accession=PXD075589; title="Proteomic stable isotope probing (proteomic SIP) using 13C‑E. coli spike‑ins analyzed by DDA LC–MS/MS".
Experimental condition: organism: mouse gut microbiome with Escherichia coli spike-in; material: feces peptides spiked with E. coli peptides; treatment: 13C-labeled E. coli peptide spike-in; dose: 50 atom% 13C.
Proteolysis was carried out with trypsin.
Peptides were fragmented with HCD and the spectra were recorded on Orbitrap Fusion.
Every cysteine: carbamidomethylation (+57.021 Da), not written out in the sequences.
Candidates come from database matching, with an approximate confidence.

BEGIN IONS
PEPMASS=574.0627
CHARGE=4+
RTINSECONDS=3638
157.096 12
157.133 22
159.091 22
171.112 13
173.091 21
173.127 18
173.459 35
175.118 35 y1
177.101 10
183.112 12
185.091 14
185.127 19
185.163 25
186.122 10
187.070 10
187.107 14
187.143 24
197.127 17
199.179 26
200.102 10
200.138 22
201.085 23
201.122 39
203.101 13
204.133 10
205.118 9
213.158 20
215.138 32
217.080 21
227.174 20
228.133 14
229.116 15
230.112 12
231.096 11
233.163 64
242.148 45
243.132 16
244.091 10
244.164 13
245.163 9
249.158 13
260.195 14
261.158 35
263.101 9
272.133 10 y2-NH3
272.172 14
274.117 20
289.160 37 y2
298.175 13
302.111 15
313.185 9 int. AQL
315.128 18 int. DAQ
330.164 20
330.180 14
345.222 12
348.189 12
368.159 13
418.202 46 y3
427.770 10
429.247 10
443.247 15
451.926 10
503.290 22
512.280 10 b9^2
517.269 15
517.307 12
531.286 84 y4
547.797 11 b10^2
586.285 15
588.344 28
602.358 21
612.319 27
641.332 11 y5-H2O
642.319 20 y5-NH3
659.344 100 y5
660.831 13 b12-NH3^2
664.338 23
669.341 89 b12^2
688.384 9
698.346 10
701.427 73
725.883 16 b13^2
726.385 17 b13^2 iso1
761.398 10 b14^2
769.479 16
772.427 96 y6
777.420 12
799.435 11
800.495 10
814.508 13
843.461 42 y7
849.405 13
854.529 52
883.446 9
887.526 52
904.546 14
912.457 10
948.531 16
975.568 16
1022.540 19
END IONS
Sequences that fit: {"RPDKDAQLVAENIALQLENR": "99%"}
Formula: C97H165N31O33
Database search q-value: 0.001
Observed mass: 2292.222 Da
Order not shown by the fragments: R1-V9, E11-N12